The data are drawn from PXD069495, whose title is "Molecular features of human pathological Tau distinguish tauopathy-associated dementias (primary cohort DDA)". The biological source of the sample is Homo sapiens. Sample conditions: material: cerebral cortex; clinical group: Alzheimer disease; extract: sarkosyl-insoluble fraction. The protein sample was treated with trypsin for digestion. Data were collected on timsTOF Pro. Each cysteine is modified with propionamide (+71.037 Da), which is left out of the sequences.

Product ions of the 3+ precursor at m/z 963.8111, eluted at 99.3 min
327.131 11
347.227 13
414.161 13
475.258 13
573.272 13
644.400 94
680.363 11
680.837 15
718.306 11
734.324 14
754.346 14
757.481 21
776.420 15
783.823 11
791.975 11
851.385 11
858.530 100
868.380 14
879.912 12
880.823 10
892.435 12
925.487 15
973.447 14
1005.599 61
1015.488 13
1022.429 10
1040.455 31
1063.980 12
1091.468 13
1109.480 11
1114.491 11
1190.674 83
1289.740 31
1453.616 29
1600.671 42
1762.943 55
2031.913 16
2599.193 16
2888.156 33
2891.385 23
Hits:
  FVVEDYDATSPNDFVGQFTLPLSSLK 0.99
Mods: none; Calculated monoisotopic mass: 2888.4120 Da; Precursor error: -0.2 ppm; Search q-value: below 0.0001; Taxon: Homo sapiens
Ion assignments:
ion	m/z
y8	858.530
y6	644.400
y11	1190.674
y9	1005.599
y16	1762.943
b14	1600.671
y12	1289.740
b9	1040.455
b13	1453.616
y7	757.481
b18	2031.913
y14^2	776.420
y17^2	925.487
b7	868.380
b4	475.258
y3	347.227
SPND internal	414.161
b10-H2O	1109.480
PND internal	327.131
b9-H2O	1022.429